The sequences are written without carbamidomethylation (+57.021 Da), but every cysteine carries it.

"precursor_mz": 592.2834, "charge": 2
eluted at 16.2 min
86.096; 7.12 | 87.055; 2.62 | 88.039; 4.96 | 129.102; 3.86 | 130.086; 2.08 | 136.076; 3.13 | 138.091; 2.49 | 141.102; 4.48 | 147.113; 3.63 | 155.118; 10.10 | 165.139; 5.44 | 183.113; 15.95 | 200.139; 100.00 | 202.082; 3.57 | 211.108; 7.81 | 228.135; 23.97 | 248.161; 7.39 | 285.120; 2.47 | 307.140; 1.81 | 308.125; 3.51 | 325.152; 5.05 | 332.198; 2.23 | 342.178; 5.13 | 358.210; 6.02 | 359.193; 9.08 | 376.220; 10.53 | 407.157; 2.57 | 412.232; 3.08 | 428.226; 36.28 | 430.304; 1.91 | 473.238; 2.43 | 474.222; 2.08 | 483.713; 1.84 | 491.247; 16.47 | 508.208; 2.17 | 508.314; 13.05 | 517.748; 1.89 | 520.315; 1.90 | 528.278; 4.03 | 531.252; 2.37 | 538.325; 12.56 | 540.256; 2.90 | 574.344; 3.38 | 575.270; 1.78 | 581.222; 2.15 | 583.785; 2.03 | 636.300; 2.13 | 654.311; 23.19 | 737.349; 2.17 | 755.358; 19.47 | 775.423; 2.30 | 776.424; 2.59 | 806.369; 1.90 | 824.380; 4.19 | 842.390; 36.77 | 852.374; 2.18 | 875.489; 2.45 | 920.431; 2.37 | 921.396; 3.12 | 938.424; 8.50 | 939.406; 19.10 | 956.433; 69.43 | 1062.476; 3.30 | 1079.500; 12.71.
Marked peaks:
147.113,y1
248.161,y2
376.220,y3
491.247,y4
654.311,y5
755.358,y6
842.390,y7
956.433,y8
228.135,b2
342.178,b3
129.102,y1-H2O
130.086,y1-NH3
358.210,y3-H2O
359.193,y3-NH3
473.238,y4-H2O
474.222,y4-NH3
636.300,y5-H2O
737.349,y6-H2O
824.380,y7-H2O
938.424,y8-H2O
939.406,y8-NH3
211.108,b2-NH3
325.152,b3-NH3
87.055,a1
200.139,a2
202.082,NS internal
407.157,YDQ internal
508.208,TYDQ internal
86.096,Imm-L/I
88.039,Imm-D
136.076,Imm-Y
Candidate: NLNSTYDQTK
Reliability: 99%
PTMs: none
Cleavages seen: 8 of 9
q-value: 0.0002
Precursor neutral mass: 1182.552 Da

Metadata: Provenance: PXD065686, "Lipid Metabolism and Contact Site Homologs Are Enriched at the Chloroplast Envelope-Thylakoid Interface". The sample was prepared from Lathyrus oleraceus. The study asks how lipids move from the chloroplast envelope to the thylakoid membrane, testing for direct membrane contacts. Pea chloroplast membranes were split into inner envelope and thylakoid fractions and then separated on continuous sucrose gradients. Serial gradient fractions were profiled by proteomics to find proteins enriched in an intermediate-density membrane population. The sample: material: chloroplast membrane fraction; extract: sucrose gradient membrane fraction, in-gel tryptic digest. Digested with trypsin. The spectra were recorded on Orbitrap Eclipse.